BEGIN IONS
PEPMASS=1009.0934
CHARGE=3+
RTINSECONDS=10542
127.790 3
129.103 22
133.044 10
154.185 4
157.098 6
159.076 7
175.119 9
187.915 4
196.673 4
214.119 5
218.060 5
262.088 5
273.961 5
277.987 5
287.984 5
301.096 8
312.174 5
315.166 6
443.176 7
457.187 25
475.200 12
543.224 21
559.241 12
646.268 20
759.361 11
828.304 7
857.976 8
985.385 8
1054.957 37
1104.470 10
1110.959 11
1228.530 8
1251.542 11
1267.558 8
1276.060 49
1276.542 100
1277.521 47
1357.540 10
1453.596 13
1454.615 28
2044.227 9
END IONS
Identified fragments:
a2: 129.103
imm(C(cam)): 133.044
b2: 157.098
int(GT): 159.076
y1: 175.119
b3: 214.119
int(GC(cam)): 218.060
int(TC(cam)): 262.088
y2: 312.174
b4: 315.166
int(PSEE): 443.176
b5-H2O: 457.187
b5: 475.200
int(PGC(cam)LD): 543.224
y4: 559.241
y5: 646.268
y6: 759.361
y18^2: 1054.957
y9: 1104.470
y19-NH3^2: 1110.959
y10: 1251.542
y22^2: 1276.060
y12: 1453.596
Likeliest peptide: GVGTC(cam)PSEEPGC(cam)LDISDFGC(cam)QLSSC(cam)HR
Confidence: firm, 99%
Formula: C121H189N37O46S4; Calculated monoisotopic mass: 3024.2470 Da; Cleavages seen: 13 of 26; Taxon: Homo sapiens

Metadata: In terms of species, the sample is from Homo sapiens. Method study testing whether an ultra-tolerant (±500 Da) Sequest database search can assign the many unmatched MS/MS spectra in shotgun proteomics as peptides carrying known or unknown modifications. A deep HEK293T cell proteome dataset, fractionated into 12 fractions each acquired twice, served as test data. Recorded for this sample: strain: HEK293T; material: cells; method: Q Exactive, data-dependent MS/MS. The digestion used trypsin. Fragmentation = HCD.